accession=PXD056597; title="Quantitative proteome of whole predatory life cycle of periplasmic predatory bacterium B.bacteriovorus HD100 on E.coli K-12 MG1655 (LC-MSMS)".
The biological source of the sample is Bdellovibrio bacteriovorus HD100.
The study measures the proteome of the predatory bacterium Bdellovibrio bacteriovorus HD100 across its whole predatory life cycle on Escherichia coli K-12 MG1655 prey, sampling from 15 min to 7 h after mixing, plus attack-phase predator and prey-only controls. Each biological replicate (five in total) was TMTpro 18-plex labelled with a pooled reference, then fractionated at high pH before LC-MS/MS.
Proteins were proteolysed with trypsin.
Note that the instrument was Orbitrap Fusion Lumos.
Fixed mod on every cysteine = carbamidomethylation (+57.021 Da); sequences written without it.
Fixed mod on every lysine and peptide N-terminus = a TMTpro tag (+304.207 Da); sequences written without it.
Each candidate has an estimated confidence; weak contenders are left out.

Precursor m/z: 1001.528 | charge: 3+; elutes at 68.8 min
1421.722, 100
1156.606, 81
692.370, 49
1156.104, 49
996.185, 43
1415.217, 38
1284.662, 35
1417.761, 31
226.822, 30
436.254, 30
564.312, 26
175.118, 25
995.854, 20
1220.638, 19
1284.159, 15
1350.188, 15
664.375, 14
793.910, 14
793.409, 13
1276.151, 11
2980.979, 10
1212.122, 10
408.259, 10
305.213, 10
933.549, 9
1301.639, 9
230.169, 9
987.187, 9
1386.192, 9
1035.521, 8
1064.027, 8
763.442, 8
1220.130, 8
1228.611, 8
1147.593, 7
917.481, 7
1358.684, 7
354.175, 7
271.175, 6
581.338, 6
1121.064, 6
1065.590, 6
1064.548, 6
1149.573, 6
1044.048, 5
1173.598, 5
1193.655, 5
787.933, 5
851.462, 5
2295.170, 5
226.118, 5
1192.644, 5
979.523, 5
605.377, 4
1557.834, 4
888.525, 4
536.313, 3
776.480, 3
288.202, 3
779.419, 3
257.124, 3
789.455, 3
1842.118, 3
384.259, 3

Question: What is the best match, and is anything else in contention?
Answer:
  MQQPQQQQQRPQQMGLGTGFIIR	very strong, 99%

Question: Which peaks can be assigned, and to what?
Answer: 1156.606 (y20^2+i), 692.370 (b3), 1156.104 (y20^2), 996.185 (precursor-17^3+i), 1284.662 (y22^2+i), 1417.761 (y13), 436.254 (b1), 564.312 (b2), 175.118 (y1), 995.854 (precursor-17^3), 1220.638 (y21^2+i), 1284.159 (y22^2), 664.375 (a3), 793.910 (b10^2+i), 793.409 (b10^2), 408.259 (a1), 305.213 (intact tag), 933.549 (y9), 1035.521 (b14^2), 1064.027 (b15^2), 763.442 (y7), 1220.130 (y21^2), 1147.593 (y20-17^2), 917.481 (b5), 354.175 (int(QQP)), 271.175 (y2-17), 1173.598 (b7), 1193.655 (y11+i), 851.462 (y15^2), 226.118 (int(QP)), 1192.644 (y11), 979.523 (y17^2), 605.377 (y5), 536.313 (a2), 288.202 (y2), 257.124 (int(QQ)), 384.259 (y3-17)

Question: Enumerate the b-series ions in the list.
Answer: b1, b2, b3, b5, b7, b10, b14 and b15.

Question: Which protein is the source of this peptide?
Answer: Probable periplasmic serine endoprotease DegP-like (algY, Q6MJH7), residues 84 to 106.

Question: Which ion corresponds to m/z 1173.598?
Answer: At m/z 1173.598: b7, corresponding to the first 7 residues (MQQPQQQ), charge 1+.